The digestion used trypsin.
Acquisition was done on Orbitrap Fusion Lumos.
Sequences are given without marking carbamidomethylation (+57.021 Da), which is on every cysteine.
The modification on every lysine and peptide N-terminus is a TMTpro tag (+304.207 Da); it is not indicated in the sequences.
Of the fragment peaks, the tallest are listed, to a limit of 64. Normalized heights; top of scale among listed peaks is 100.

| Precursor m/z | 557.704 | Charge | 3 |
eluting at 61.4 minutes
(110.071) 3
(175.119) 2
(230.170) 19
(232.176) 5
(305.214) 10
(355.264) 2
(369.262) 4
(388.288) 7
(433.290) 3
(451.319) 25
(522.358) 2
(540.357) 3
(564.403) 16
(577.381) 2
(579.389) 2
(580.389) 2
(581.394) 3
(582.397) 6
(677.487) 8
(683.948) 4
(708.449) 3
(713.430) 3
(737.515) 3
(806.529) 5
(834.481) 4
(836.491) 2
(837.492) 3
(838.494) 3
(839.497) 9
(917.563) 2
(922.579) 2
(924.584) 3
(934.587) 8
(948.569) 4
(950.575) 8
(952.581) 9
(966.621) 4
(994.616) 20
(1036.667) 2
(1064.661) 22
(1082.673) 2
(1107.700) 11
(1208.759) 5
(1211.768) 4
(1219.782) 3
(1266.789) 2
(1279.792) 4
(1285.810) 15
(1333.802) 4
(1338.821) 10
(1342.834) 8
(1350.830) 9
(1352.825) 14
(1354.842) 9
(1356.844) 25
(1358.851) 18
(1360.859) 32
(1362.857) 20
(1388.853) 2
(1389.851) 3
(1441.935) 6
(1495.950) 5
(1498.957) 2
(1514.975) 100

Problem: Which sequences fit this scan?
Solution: KGAQ[Deamidated]IIK
Estimated probability: 0.99

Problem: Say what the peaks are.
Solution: whole tag (305.214) | b1++ (369.262) | b3++ (433.290) | y1 (451.319) | y2 (564.403) | y3 (677.487) | b1 (737.515) | y4 (806.529) | y6-NH3 (917.563) | y6 (934.587) | a4 (966.621) | b4 (994.616) | b5 (1107.700)

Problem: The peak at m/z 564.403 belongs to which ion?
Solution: m/z 564.403 is identified as y2, representing the last 2 residues (IK), charge 1+.

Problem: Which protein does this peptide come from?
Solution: Large ribosomal subunit protein uL22m (Mrpl22, Q8BU88), residues 106 to 112.

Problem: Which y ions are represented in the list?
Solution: y1, y2, y3, y4 and y6.

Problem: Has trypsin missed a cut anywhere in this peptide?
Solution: Yes: after K1 (1 in all).